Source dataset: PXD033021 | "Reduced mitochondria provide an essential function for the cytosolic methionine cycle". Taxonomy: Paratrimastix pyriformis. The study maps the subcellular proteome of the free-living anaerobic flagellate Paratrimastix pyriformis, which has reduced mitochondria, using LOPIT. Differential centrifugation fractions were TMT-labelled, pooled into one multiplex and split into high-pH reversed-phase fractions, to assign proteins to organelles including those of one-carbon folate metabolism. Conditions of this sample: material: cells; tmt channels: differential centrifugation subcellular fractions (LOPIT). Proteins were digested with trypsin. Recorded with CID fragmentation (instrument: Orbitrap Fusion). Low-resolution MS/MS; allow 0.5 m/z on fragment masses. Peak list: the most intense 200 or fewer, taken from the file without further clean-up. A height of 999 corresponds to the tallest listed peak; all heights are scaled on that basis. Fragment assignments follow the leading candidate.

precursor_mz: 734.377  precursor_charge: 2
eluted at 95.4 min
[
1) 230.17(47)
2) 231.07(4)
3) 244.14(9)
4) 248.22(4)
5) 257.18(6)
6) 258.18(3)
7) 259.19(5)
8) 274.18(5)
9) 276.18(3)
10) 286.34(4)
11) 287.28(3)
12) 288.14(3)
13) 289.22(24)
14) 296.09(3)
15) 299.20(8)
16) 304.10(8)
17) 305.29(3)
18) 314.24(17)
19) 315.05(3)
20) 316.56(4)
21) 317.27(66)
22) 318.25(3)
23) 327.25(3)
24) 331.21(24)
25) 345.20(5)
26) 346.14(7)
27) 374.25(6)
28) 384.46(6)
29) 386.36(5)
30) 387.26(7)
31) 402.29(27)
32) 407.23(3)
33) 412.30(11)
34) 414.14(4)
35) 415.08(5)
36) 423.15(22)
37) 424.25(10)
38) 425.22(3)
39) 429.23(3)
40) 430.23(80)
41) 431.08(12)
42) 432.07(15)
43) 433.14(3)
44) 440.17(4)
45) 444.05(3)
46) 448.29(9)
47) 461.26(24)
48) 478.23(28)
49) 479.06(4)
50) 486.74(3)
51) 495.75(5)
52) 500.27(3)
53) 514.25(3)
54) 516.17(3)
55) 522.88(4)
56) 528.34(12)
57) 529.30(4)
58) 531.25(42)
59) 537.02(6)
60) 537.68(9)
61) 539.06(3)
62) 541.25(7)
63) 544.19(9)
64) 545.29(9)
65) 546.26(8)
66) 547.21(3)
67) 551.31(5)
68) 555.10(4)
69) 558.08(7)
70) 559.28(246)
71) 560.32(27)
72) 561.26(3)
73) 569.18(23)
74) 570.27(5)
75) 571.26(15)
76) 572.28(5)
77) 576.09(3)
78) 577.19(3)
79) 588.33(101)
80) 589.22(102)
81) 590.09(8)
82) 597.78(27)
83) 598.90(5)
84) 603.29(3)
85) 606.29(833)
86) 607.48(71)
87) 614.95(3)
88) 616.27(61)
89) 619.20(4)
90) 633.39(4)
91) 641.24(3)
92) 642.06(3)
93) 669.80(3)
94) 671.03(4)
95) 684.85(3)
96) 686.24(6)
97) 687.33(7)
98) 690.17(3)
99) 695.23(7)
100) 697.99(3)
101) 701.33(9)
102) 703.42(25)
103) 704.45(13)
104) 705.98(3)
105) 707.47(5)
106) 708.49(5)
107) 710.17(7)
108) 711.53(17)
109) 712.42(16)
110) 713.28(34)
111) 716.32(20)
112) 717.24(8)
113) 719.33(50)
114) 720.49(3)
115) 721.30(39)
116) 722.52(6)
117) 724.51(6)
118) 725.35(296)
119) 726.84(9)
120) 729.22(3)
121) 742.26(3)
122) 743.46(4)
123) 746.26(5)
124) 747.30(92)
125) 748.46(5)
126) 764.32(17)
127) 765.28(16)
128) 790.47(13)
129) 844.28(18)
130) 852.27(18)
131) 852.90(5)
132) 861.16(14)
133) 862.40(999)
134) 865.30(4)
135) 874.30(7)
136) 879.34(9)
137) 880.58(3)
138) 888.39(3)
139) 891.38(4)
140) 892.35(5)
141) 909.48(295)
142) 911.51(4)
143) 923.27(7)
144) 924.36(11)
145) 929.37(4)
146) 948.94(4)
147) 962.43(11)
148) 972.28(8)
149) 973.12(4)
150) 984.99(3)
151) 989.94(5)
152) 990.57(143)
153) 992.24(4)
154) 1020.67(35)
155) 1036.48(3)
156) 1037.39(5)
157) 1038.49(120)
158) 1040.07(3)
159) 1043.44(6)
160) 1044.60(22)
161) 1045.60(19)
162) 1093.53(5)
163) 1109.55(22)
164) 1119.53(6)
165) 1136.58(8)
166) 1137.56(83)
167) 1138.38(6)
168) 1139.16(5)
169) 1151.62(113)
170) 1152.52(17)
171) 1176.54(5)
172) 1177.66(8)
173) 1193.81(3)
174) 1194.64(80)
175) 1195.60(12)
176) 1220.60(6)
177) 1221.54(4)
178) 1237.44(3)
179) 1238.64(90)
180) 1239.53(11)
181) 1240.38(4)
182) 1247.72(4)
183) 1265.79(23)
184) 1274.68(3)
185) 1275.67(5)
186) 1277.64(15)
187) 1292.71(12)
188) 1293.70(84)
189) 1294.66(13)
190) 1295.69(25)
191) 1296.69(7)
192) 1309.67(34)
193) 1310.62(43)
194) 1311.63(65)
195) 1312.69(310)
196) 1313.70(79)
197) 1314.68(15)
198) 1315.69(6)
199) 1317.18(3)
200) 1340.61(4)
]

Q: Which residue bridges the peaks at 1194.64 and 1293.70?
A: Observed difference: 99.06. Matching residue: valine (V). Residue mass: 99.07.

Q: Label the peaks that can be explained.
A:
862.40,b6
606.29,y5
725.35,precursor-H2O(2+)
909.48,y8
559.28,b3
990.57,b7
1038.49,y9
1151.62,y10
589.22,y5-NH3
588.33,a4
747.30,b5
1293.70,b10
1137.56,b8
1194.64,b9
430.23,b2
607.48,y5+i
317.27,b1
616.27,b4
719.33,a5
531.25,a3
721.30,y6
1020.67,y9-H2O
478.23,y4
402.29,a2
560.32,b3+i
703.42,y6-H2O
289.22,a1
331.21,y3
461.26,y4-NH3
1265.79,a10
1109.55,a8
1152.52,y10+i
704.45,y6-H2O+i
1294.66,b10+i
431.08,b2+i
1195.60,b9+i
590.09,y5-NH3+i
1138.38,b8+i
748.46,b5+i
479.06,y4+i

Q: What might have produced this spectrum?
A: [TMT6plex]-SLEGMDQFGVR
Estimated confidence: high

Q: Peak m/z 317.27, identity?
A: At m/z 317.27 the ion is b1, which denotes the first residue (S), charge 1+.

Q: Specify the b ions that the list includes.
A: b1, b2, b3, b4, b5, b6, b7, b8, b9 and b10.